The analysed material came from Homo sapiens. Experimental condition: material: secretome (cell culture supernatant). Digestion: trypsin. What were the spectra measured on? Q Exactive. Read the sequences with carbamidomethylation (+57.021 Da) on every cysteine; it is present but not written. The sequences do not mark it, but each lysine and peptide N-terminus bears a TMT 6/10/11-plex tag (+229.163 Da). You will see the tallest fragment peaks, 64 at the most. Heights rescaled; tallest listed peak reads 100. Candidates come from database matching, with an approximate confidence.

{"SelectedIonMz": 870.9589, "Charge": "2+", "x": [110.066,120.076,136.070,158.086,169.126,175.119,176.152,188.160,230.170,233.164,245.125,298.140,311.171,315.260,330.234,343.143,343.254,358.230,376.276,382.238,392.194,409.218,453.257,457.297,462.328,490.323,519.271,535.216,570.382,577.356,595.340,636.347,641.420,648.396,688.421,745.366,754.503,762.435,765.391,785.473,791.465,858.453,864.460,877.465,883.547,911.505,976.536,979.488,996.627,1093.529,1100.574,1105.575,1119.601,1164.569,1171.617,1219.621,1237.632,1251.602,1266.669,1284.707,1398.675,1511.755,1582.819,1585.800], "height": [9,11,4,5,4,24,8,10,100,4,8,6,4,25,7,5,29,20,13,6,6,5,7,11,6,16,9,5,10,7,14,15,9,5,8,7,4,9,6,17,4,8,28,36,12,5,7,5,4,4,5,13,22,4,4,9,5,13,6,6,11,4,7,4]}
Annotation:
| m/z | ion |
|---|---|
| 175.119 | y_1 |
| 230.170 | cleaved tag |
| 245.125 | y_2-NH3 |
| 315.260 | a_1 |
| 343.254 | b_1 |
| 392.194 | y_3-NH3 |
| 409.218 | y_3 |
| 462.328 | a_2 |
| 490.323 | b_2 |
| 577.356 | b_3 |
| 636.347 | y_5 |
| 648.396 | b_4 |
| 762.435 | b_5 |
| 765.391 | y_6 |
| 864.460 | y_7 |
| 877.465 | b_6 |
| 976.536 | b_7 |
| 979.488 | y_8 |
| 1093.529 | y_9 |
| 1105.575 | b_8 |
| 1164.569 | y_10 |
| 1219.621 | b_9 |
| 1251.602 | y_11 |
| 1398.675 | y_12 |
Peptide: LFSANDVENIFSR, very strong, 99%
PTMs: only the fixed ones
Monoisotopic mass: 1739.9045 Da
Matched intensity: 55%
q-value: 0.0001
Neutral mass: 1739.903 Da